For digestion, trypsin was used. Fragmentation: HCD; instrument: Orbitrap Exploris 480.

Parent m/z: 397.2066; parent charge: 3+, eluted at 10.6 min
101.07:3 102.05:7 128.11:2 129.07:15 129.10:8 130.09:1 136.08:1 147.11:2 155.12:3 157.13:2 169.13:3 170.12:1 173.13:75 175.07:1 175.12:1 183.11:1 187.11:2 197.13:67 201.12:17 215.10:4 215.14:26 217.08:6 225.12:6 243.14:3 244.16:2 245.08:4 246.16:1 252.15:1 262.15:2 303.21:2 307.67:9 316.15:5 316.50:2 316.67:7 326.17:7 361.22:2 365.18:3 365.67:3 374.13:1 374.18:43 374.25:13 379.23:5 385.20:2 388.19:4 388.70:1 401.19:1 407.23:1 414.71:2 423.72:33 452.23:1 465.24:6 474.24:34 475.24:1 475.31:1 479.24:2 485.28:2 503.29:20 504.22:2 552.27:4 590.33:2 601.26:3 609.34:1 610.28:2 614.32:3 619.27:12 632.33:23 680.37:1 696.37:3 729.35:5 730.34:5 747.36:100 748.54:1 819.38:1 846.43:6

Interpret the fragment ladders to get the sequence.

Charge 3+ and m/z 397.2066 put the neutral mass of the precursor at 1188.598 Da.

y series, C-terminal residue first, counted from water plus a proton (19.018):
y1 147.11: +128.09 = K
y2 303.21: +156.10 = R
y3 374.25: +71.04 = A
y4 503.29: +129.04 = E
y5 632.33: +129.04 = E
y6 747.36: +115.03 = D
y7 846.43: +99.07 = V
Whole peptide (MH+) minus the last y ion: 343.18 = residues not identified by this step

The steps fix (343.18 Da)VDEEARK, where a mass stands for residues that they leave open.

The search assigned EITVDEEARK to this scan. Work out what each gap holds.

EIT weighs 343.174, for the gap of 343.18.
Total: 1188.599 Da calculated, 1188.598 Da from the precursor.

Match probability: 99%
Identified fragments: y(6) (747.36) | int. TV-CO (173.13) | y(6)^2 (374.18) | y(8)^2 (474.24) | y(7)^2 (423.72) | a(2) (215.14) | y(5) (632.33) | y(4) (503.29) | int. TV (201.12) | y(3) (374.25) | y(5)-H2O^2 (307.67) | y(1)-H2O (129.10) | b(3)-H2O (326.17) | y(5)^2 (316.67) | a(1) (102.05) | y(7) (846.43) | b(2)-H2O (225.12) | y(8)-H2O^2 (465.24) | int. DE-CO (217.08) | y(6)-H2O (729.35) | int. TVD (316.15) | int. DE (245.08) | int. VD (215.10) | y(5)-H2O (614.32) | y(6)-H2O^2 (365.18) | y(6)-NH3^2 (365.67) | y(1) (147.11) | y(8)^3 (316.50) | y(4)-H2O (485.28) | int. VD-CO (187.11) | y(2) (303.21) | y(7)-H2O^2 (414.71) | int. TV-H2O (183.11) | y(4)^2 (252.15) | y(1)-NH3 (130.09)